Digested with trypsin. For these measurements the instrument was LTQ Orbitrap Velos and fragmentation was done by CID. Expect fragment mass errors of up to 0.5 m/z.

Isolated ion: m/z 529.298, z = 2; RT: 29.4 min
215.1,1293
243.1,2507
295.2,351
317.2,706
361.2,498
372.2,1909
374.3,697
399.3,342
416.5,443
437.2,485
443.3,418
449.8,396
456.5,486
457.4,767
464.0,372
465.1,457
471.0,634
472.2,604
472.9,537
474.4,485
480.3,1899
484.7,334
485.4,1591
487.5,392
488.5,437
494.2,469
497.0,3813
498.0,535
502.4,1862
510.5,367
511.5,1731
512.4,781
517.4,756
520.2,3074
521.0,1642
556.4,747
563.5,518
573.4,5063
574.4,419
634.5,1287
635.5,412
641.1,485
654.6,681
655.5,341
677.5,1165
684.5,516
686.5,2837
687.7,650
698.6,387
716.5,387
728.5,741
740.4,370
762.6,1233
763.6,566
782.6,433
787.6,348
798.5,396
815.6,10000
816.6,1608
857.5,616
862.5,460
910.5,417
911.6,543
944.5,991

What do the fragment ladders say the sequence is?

The neutral mass of the precursor (m/z 529.298, 2+) is 1056.581 Da.

y series | from C-terminus | start H2O + H+ (19.018):
y? 374.3: +355.3 = a stretch that the mass alone does not identify
y? 502.4: +128.1 = K/Q
y? 573.4: +71.0 = A
y? 686.5: +113.1 = L/I
y? 815.6: +129.1 = E
y? 944.5: +128.9 = E
From the last y ion to the intact peptide (MH+): 113.1 = L/I

b ions in order from the N-terminus, measured from a proton (1.007):
b2 243.1: +242.1 = tentatively E + L/I, or K/Q + N, order unknown
b3 372.2: +129.1 = E
b4 485.4: +113.2 = L/I
b6 684.5: +199.1 = tentatively A + K/Q, order unknown
b8 911.6: +227.1 = tentatively A + R, or K/Q + V, or L/I + N, order unknown
(MH+ - H2O) less the final b ion: 128.0 = K/Q

The steps fix LEELA(K/Q)<gap 227.1>(K/Q), where a mass stands for residues that they leave open. L is written for L/I.

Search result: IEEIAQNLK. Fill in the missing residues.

227.1: NL, 227.127 by calculation
Calculated mass 1056.582 Da; observed 1056.581 Da.

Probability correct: 0.99
Assignments: {"374.3": "y3", "502.4": "y4", "573.4": "y5", "686.5": "y6", "815.6": "y7", "944.5": "y8", "243.1": "b2", "372.2": "b3", "485.4": "b4", "684.5": "b6", "911.6": "b8", "215.1": "a2", "457.4": "a4", "520.2": "p-18(2+)", "574.4": "y5+i", "687.7": "y6+i", "816.6": "y7+i"}